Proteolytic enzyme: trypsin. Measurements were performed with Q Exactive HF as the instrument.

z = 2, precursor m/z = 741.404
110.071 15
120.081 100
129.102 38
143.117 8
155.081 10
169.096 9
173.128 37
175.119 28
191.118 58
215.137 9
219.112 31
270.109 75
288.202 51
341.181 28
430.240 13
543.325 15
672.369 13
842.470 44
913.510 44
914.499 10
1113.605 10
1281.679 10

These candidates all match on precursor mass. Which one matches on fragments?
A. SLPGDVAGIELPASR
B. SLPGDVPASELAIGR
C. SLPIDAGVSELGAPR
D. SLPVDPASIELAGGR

Option A, SLPGDVAGIELPASR. Per candidate, the matched b and y ions number 7 for A, 3 for B, 2 for C and 2 for D.

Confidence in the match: very strong, 99%
Ions assigned: 173.128 a2; 175.119 y1; 270.109 internal PGD; 430.240 y4; 543.325 y5; 672.369 y6; 842.470 y8; 913.510 y9; 1281.679 y13